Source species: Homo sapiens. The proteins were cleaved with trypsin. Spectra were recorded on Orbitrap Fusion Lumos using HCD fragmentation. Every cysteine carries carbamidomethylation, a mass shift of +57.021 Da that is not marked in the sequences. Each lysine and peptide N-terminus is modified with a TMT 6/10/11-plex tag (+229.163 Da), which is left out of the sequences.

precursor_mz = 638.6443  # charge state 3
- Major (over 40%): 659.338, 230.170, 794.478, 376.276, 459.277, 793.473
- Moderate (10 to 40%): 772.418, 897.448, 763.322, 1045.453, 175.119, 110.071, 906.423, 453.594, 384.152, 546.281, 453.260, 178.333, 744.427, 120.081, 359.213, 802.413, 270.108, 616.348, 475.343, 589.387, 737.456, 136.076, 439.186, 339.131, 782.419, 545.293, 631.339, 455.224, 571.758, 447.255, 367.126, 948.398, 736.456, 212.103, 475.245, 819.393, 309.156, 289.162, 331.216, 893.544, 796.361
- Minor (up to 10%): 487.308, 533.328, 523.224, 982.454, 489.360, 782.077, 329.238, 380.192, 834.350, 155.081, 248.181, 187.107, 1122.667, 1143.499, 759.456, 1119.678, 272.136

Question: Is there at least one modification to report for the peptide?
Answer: No.

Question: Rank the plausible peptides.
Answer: EWNLPPNAPACMER (99%)

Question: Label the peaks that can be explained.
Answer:
- 175.119: y1
- 230.170: intact tag
- 309.156: int PPN
- 331.216: a1
- 359.213: b1
- 380.192: int PPNA
- 523.224: y9++
- 545.293: b2
- 571.758: y10++
- 631.339: a3
- 659.338: b3
- 744.427: a4
- 763.322: y6
- 772.418: b4
- 834.350: y7
- 948.398: y8
- 1045.453: y9
Looks chimeric with: TQPPEDISCIAWNR, 3+, precursor 639.32. Ions: y2 289.162, b2 459.277, y4 546.281, b5 782.419, y6 819.393, b6 897.448, y7 906.423